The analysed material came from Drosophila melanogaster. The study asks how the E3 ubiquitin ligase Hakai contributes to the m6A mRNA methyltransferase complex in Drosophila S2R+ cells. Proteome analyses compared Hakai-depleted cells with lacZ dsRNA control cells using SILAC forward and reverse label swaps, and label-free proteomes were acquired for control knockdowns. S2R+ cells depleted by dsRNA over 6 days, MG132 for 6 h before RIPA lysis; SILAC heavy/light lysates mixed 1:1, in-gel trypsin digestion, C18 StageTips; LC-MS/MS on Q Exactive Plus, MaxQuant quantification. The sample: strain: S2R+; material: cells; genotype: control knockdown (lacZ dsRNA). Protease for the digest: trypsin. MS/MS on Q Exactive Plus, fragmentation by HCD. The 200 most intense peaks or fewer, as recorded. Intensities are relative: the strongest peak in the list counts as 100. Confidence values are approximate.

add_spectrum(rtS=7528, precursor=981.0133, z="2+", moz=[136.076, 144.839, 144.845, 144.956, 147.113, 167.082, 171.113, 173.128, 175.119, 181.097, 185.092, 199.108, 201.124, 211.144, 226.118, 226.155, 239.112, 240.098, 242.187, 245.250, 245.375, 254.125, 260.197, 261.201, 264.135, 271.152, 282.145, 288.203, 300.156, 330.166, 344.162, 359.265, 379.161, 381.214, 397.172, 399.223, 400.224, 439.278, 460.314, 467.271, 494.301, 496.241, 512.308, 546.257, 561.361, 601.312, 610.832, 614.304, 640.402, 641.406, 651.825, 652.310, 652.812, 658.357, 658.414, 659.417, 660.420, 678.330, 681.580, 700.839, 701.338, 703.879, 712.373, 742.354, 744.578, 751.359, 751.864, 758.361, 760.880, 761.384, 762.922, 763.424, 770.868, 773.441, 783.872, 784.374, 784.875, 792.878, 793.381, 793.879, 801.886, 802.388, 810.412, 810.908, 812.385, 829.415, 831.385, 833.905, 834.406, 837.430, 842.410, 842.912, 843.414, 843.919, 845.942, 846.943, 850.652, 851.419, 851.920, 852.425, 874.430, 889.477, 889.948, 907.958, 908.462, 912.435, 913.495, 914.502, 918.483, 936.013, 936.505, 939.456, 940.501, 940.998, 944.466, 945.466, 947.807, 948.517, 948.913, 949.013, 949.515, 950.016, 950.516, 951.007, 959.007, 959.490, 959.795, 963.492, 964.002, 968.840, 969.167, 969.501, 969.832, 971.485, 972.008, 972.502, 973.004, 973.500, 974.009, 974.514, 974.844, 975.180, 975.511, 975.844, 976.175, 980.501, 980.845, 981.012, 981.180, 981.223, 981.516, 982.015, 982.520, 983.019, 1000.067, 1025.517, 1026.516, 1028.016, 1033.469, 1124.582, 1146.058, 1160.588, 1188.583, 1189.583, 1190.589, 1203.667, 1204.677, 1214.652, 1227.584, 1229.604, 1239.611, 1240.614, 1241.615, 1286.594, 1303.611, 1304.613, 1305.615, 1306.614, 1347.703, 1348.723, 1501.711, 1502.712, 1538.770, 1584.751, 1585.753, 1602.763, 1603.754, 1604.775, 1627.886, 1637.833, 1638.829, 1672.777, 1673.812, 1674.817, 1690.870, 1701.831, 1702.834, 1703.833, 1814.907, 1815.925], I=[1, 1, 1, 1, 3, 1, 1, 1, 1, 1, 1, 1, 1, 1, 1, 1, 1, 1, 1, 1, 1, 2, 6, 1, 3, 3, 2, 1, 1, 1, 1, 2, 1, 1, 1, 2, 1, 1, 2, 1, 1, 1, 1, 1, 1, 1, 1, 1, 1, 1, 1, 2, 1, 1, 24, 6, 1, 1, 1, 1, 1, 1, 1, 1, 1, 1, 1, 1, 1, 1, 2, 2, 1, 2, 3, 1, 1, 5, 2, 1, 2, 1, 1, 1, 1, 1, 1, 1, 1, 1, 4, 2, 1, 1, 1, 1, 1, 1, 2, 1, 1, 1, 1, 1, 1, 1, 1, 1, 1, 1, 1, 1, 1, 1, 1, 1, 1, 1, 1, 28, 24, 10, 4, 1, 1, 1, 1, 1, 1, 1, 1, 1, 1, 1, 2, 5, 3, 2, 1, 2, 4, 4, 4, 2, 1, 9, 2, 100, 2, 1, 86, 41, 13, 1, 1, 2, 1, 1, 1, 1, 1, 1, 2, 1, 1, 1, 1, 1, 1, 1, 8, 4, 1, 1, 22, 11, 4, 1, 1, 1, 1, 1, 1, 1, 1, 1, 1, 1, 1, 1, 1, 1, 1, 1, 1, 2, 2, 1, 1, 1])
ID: NRPVM[+15.9949]SGPGLYDPTTVLK
Estimated probability: 99%
Modifications: oxidation on M5 | Matched intensity: 84% | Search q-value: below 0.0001 | Source protein: Protein cornichon (cni, P49858) | Location: 91-108 | Residues whose order the peaks leave open: N1-R2, P3-V4, P8-G9
What each peak is: imm Y (136.08), y1 (147.11), int(GL) (171.11), int(TV-CO) (173.13), int(PT-H2O) (181.10), int(PT) (199.11), int(TV) (201.12), y2-H2O (242.19), b2-NH3 (254.13), y2 (260.20), y2 iso1 (261.20), b2 (271.15), int(PTT-H2O) (282.15), int(PTT) (300.16), int(PVM[+15.9949]) (344.16), y3 (359.27), int(PTTV) (399.22), int(PTTV) iso1 (400.22), a4 (439.28), y4 (460.31), b4 (467.27), int(PTTVL) (512.31), int(PGLYD) (546.26), y5 (561.36), b5 (614.30), y6-H2O (640.40), y6-H2O iso1 (641.41), b12^2+ (652.31), b12^2+ iso1 (652.81), y6 (658.41), y6 iso1 (659.42), y6 iso2 (660.42), b13^2+ (700.84), b6 (701.34), b14-H2O^2+ (742.35), b14^2+ (751.36), b14^2+ iso1 (751.86), b7 (758.36), y7 (773.44), b15-H2O^2+ (792.88), b15-H2O^2+ iso1 (793.38), b15-H2O^2+ iso2 (793.88), b15^2+ (801.89), b15^2+ iso1 (802.39), y16-NH3^2+ (837.43), b16-H2O^2+ (842.41), b16-H2O^2+ iso1 (842.91), b16-H2O^2+ iso2 (843.41), b16-H2O^2+ iso3 (843.92), y16^2+ (845.94), b16^2+ (851.42), b16^2+ iso1 (851.92), b16^2+ iso2 (852.43), b17^2+ (907.96), b17^2+ iso1 (908.46), b9 (912.44), y8 (936.51), precursor-CH4SO^2+ (949.01), precursor-CH4SO^2+ iso1 (949.52), precursor-CH4SO^2+ iso2 (950.02), precursor-CH4SO^2+ iso3 (950.52), precursor-H2O^2+ (972.01), precursor-NH3^2+ (972.50), precursor-NH3^2+ iso1 (973.00), precursor-NH3^2+ iso2 (973.50), precursor-NH3^2+ iso3 (974.01), precursor^2+ (981.01), precursor^2+ iso1 (981.52), precursor^2+ iso2 (982.02), precursor^2+ iso3 (982.52), b10 (1025.52), b10 iso1 (1026.52), b11-CH4SO (1124.58), a11 (1160.59), b11 (1188.58), b11 iso1 (1189.58), b11 iso2 (1190.59), y11 (1203.67), y11 iso1 (1204.68), b12-CH4SO (1239.61), b12-CH4SO iso1 (1240.61), b12-CH4SO iso2 (1241.62), b12-NH3 (1286.59), b12 (1303.61), b12 iso1 (1304.61), b12 iso2 (1305.62), b12 iso3 (1306.61), y13 (1347.70), b14 (1501.71), b14 iso1 (1502.71), b15-CH4SO (1538.77), b15-H2O (1584.75), b15-H2O iso1 (1585.75), b15 (1602.76), b15 iso1 (1603.75), b16-CH4SO (1637.83), b16-CH4SO iso1 (1638.83), y16 (1690.87), b16 (1701.83), b16 iso1 (1702.83), b16 iso2 (1703.83), b17 (1814.91), b17 iso1 (1815.93)